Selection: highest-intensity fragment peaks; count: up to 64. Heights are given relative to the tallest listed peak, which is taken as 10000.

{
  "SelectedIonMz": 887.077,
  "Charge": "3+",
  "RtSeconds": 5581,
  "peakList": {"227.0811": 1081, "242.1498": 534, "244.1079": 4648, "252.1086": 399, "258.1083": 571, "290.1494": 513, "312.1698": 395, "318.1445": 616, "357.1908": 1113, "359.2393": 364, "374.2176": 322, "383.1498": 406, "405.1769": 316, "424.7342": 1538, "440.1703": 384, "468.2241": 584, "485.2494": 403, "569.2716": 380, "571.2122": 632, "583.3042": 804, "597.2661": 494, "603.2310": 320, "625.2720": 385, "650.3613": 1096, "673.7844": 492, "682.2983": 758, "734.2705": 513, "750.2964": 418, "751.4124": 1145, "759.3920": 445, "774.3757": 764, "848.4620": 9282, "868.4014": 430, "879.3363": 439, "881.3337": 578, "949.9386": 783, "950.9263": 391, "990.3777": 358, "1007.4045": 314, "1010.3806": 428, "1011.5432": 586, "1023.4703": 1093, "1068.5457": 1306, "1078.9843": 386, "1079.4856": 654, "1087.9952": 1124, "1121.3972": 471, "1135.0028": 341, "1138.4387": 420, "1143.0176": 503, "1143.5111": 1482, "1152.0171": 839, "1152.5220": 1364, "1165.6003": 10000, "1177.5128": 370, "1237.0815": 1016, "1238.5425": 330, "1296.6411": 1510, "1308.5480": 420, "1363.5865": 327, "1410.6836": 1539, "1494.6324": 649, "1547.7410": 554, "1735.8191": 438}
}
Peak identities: y3 +AIR (359.2393), y6 +GSF (650.3613), y7 +T (751.4124), y8 +P (848.4620), y8^2 (424.7342), y10 +GY (1068.5457), y11 +P (1165.6003), y11^2 (583.3042), y12 +M (1296.6411), y13 +N (1410.6836), y14 +H (1547.7410), y14^2 (774.3757), y16 +GM (1735.8191), y16^2 (868.4014), y17^2 +Y (949.9386), y18^2 +F (1023.4703), y19^2 +E (1087.9952), y20^2 +Q (1152.0171), y22^2 +GI (1237.0815), b2 +WG (244.1079), b3 +I (357.1908), b4 +Q (485.2494), b10^2 (625.2720), b11 +N (1363.5865), b11^2 (682.2983), b12 +M (1494.6324), y19-H2O^2 (1078.9843), y19-NH3^2 (1079.4856), y20-H2O^2 (1143.0176), y20-NH3^2 (1143.5111), b4-NH3 (468.2241), b5-NH3 (597.2661), b11-NH3^2 (673.7844), b21-H2O^2 (1177.5128), int. IQ (242.1498), int. HN (252.1086), int. QE (258.1083), int. PGY (318.1445), int. MHN (383.1498), int. QEF (405.1769), int. GMHN (440.1703), y20^2 isotope (1152.5220)
Putative peptide: WGIQEFYGMHNMPGYPTGSFAIR
ID confidence: near certain
PTMs: none | Formula: C123H171N31O32S2 | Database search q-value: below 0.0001 | Protein match: Amidohydrolase (Pden_0610, A1AZM8) | Organism: Paracoccus denitrificans | Order taken from the database: G8-M9, G14-Y15, G18-F20, A21-R23

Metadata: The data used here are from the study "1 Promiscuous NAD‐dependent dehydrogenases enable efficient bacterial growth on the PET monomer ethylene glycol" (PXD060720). The sample was obtained from Paracoccus denitrificans SD1. The enzyme used for digestion was trypsin. MS2 spectra: HCD, acquired on Orbitrap Exploris 480.